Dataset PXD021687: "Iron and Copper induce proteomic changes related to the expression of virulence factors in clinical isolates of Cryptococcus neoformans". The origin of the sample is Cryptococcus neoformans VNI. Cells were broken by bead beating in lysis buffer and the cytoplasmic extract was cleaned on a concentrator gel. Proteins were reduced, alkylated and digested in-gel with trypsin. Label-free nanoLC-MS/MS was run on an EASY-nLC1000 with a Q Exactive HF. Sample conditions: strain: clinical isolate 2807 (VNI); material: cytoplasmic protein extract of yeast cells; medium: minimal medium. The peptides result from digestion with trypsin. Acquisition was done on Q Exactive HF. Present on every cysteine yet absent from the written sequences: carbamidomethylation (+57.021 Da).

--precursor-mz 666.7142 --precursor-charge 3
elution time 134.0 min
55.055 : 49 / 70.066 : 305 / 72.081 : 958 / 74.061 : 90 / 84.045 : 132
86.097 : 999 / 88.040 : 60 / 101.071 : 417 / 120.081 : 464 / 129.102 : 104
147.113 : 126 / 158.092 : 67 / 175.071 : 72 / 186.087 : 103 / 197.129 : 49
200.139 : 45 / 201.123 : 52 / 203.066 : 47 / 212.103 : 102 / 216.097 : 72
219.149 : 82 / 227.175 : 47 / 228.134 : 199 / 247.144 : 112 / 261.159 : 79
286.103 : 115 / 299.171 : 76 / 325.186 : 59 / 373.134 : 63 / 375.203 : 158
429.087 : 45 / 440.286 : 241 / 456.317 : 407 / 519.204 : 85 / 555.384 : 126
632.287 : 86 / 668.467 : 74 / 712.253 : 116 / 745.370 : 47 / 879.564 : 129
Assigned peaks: 70.066: Imm-P; 72.081: Imm-V; 74.061: y1++; 84.045: Imm-Q-NH3; 86.097: Imm-L/I; 88.040: a1; 101.071: Imm-Q; 120.081: Imm-F; 129.102: y1-H2O; 147.113: y1; 175.071: a2; 197.129: int(VP); 200.139: int(VQ-CO); 203.066: b2; 212.103: int(PN); 216.097: int(SQ); 219.149: int(FV-CO); 227.175: int(II); 228.134: int(VQ); 247.144: int(FV); 261.159: int(IF); 286.103: b3-H2O; 325.186: int(VQP); 373.134: b4-H2O; 375.203: int(FVQ); 440.286: y8++; 456.317: y4; 519.204: b5; 555.384: y5; 632.287: b6; 668.467: y6; 745.370: b7; 879.564: y8
Best match: DSTSQIIFVQPNLVPVLK
Conf.: firm, 99%
Other possibilities: -
Mods: none; Monoisotopic mass: 1997.1197 Da; Precursor mass error: +0.5 ppm; Bonds covered: 9 of 17; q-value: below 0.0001; Protein's organism: Cryptococcus neoformans; Precursor neutral mass: 1997.121 Da; Order taken from the database: D1-S2, T3-Q5, F8-Q10, P11-N12, P15-L17